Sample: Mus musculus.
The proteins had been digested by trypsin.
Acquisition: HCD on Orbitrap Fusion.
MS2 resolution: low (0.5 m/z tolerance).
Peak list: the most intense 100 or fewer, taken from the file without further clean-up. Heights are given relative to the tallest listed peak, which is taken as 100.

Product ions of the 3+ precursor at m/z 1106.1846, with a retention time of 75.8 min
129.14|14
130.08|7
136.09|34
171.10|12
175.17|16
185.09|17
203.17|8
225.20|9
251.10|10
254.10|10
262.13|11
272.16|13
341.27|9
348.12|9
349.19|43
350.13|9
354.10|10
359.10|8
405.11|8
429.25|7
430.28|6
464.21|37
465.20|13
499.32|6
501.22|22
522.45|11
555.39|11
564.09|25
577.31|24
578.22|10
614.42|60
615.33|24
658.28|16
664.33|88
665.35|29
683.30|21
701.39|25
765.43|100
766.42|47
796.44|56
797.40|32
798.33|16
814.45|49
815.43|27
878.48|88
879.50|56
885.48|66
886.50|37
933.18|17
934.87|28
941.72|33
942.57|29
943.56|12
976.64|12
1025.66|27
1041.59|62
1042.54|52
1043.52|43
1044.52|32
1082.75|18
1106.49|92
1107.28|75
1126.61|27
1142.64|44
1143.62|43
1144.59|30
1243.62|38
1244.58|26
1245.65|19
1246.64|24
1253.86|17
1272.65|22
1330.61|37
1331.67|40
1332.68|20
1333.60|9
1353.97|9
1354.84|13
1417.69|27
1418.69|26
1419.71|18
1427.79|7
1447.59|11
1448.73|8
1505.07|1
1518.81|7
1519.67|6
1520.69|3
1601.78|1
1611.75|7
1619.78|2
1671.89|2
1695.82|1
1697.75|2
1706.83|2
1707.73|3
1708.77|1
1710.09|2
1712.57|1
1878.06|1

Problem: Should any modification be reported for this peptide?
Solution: No, there is none to report.

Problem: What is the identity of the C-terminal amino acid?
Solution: Arginine, R.

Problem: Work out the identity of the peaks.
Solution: 175.17 [y1], 262.13 [y2], 349.19 [y3], 464.21 [y4], 577.31 [y5], 664.33 [y6], 765.43 [y7], 878.48 [y8], 1041.59 [y9], 1142.64 [y10], 1243.62 [y11], 1330.61 [y12], 1417.69 [y13], 1518.81 [y14], 1619.78 [y15], 1706.83 [y16], 225.20 [b2], 354.10 [b3], 501.22 [b4], 251.10 [b4 2+], 614.42 [b5], 701.39 [b6], 814.45 [b7], 885.48 [b8], 522.45 [b10 2+], 1447.59 [b14], 1697.75 [b16], 683.30 [b6-H2O], 796.44 [b7-H2O], 1126.61 [b11-H2O], 136.09 [imm(Y)], 350.13 [y3 iso1], 465.20 [y4 iso1], 578.22 [y5 iso1], 615.33 [b5 iso1], 665.35 [y6 iso1], 766.42 [y7 iso1], 797.40 [b7-H2O iso1], 815.43 [b7 iso1], 879.50 [y8 iso1], 886.50 [b8 iso1], 1244.58 [y11 iso1], 1418.69 [y13 iso1], 1448.73 [b14 iso1], 1519.67 [y14 iso1]

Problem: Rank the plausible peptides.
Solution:
1) HSEFLSIAGTTTSDYSTTSSTTYLTSLDSSR - 0.99

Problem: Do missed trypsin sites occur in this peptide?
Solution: No missed sites.